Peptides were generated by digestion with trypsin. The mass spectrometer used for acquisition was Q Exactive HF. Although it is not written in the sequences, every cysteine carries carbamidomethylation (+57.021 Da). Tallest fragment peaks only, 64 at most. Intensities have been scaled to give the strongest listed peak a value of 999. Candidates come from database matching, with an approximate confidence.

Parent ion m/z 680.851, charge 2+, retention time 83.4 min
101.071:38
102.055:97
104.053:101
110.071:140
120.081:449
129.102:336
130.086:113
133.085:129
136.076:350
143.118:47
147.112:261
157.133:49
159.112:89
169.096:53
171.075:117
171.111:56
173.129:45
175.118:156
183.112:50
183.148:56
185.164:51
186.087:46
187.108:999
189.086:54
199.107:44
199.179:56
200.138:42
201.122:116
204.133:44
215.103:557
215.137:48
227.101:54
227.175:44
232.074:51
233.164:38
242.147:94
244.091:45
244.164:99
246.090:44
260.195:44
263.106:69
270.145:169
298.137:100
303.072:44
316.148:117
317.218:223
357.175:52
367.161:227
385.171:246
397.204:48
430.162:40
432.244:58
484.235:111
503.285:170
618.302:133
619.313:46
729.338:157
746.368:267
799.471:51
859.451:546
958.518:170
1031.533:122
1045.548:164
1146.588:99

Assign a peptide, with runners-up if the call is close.
DVTSVIQDADGLK 99%

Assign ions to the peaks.
147.112: y1+; 260.195: y2+; 317.218: y3+; 432.244: y4+; 503.285: y5+; 618.302: y6+; 746.368: y7+; 859.451: y8+; 958.518: y9+; 1045.548: y10+; 1146.588: y11+; 215.103: b2+; 316.148: b3+; 129.102: y1-H2O+; 130.086: y1-NH3+; 729.338: y7-NH3+; 298.137: b3-H2O+; 385.171: b4-H2O+; 484.235: b5-H2O+; 187.108: a2+; 143.118: int GL-CO; 171.075: int TS-H2O; 171.111: int GL; 173.129: int VT-CO; 183.112: int VT-H2O; 189.086: int TS; 201.122: int VT; 242.147: int IQ; 244.091: int QD; 357.175: int IQD; 430.162: int QDAD; 101.071: immonium Q; 619.313: y6+ isotope